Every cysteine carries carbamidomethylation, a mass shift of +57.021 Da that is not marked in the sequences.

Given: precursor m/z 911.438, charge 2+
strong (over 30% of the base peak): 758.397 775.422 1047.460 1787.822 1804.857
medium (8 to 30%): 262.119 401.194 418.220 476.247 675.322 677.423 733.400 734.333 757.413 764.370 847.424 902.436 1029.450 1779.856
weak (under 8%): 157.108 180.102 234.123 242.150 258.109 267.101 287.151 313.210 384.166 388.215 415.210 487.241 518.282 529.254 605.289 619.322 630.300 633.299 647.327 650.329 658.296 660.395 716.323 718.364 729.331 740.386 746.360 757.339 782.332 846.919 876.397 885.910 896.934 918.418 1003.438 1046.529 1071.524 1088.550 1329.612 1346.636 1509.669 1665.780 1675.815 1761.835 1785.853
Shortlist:
1. RRSIFDPTDEEARTE - 99%
Mods: none
Molecular formula: C75H120N24O29
Calculated mass: 1820.8653 Da
Intensity explained: 46%
Cleavages seen: 7 of 14
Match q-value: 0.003
Protein match: Hydroxyacid-oxoacid transhydrogenase, mitochondrial (hphd-1, Q9U2M4)
Taxon: Caenorhabditis elegans
Stretches of unproven order: S3-F5, P7-D9, A12-E15
Annotated peaks: 1047.460 -> y9, 775.422 -> b6, 758.397 -> b6-NH3, 734.333 -> y6, 476.247 -> y4, 902.436 -> precursor-H2O++, 757.413 -> b6-H2O, 1029.450 -> y9-H2O, 1088.550 -> b9, 1665.780 -> y14, 605.289 -> y5, 1071.524 -> b9-NH3, 313.210 -> b2, 660.395 -> b5, 1509.669 -> y13, 716.323 -> y6-H2O, 1329.612 -> b11-NH3, 1346.636 -> b11

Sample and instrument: This one is from Caenorhabditis elegans. The sample: strain: syp-4::ha(ie29); gfp::cosa-1(meIs8); genotype: HA-tagged SYP-4, GFP-tagged COSA-1; material: meiotic nuclei from germline; time: young adult (48 hours after L1); medium: peptone-enriched nematode growth medium with E. coli OP50; treatment: bait: anti-HA antibody (SYP-4::HA); extract: anti-HA immunoprecipitation, in-gel digestion. Protein cleavage by chymotrypsin.